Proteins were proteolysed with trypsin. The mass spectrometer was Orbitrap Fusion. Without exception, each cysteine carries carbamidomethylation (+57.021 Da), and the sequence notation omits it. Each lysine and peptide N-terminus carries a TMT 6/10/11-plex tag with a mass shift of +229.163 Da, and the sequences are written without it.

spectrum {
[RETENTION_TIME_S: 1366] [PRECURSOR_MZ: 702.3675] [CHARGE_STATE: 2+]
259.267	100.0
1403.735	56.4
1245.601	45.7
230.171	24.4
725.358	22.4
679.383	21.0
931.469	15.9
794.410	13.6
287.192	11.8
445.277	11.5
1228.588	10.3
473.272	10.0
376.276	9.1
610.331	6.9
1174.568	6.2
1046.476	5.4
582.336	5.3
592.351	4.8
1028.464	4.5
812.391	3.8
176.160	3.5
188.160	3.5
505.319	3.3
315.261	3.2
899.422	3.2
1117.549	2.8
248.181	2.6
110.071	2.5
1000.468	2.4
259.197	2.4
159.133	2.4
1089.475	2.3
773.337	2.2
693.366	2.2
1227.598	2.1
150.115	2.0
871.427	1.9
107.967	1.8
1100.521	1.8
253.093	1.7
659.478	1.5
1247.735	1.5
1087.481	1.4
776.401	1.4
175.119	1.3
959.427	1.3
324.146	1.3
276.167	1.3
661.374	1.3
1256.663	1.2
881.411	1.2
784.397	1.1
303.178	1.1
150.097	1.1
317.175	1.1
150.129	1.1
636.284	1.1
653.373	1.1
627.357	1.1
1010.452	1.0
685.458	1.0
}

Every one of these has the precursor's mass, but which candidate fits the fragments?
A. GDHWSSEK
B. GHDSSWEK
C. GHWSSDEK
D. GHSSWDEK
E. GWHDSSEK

GWHDSSEK, candidate E.

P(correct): 99%
Fragment annotation: 1403.735 is parent; 230.171 is tag ion; 725.358 is b4; 679.383 is y4; 931.469 is y6; 794.410 is y5; 287.192 is b1; 445.277 is a2; 473.272 is b2; 376.276 is y1; 610.331 is b3; 582.336 is a3; 592.351 is y3; 1028.464 is b7; 812.391 is b5; 505.319 is y2; 899.422 is b6; 1117.549 is y7; 110.071 is immonium H; 1000.468 is a7; 259.197 is a1; 693.366 is parent-H2O²⁺; 871.427 is a6; 1100.521 is y7-NH3; 776.401 is y5-H2O; 661.374 is y4-H2O; 881.411 is b6-H2O; 784.397 is a5; 1010.452 is b7-H2O